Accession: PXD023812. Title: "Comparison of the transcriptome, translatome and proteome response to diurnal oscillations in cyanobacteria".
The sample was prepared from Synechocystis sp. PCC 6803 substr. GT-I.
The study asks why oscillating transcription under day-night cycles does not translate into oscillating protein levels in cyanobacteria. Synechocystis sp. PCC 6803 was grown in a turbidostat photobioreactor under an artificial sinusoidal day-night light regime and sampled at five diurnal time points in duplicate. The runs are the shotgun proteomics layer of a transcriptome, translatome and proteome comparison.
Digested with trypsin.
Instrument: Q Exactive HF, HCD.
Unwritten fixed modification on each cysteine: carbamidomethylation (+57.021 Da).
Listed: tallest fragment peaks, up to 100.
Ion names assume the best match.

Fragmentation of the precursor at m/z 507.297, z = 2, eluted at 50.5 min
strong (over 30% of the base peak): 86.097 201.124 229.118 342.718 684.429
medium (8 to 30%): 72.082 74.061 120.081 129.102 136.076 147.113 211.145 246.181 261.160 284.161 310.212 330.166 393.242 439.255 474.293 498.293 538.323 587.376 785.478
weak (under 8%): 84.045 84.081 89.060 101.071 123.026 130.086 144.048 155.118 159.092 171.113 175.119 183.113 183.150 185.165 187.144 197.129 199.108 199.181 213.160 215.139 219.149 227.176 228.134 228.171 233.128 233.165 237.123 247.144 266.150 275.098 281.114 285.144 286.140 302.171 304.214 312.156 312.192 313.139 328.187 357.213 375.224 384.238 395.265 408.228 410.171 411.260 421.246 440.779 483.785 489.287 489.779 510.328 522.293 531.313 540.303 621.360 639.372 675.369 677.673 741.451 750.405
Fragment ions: y1 at 147.11, y2 at 246.18, y3 at 375.22, y4 at 474.29, y5 at 587.38, y6 at 684.43, y6^2 at 342.72, y7 at 785.48, y7^2 at 393.24, b2 at 229.12, b3 at 330.17, b5 at 540.30, b6 at 639.37, y1-H2O at 129.10, y1-NH3 at 130.09, y2-H2O at 228.17, y3-H2O at 357.21, y7-H2O^2 at 384.24, y8-H2O^2 at 440.78, b3-H2O at 312.16, b3-NH3 at 313.14, b5-H2O at 522.29, b6-H2O at 621.36, b7-H2O at 750.41, a2 at 201.12, a3 at 302.17, parent-H2O^2 at 498.29, internal-TP-CO at 171.11, internal-PL-CO at 183.15, internal-LV-CO at 185.17, internal-LT-CO at 187.14, internal-LT-H2O at 197.13, internal-TP at 199.11, internal-PL at 211.15, internal-LV at 213.16, internal-LT at 215.14, internal-PLV at 310.21, internal-LTP at 312.19, internal-VEV at 328.19, internal-TPLV at 411.26, internal-PLVE at 439.26, internal-PLVEV at 538.32, Imm-V at 72.08, Imm-T at 74.06, Imm-E-H2O at 84.05, Imm-K-NH3 at 84.08, Imm-L/I at 86.10
Sequence: N[+0.9840]LTPLVEVK 99%
Modified residues: deamidation on N1
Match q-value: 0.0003
Taxon: Synechocystis sp.
Observed mass: 1012.579 Da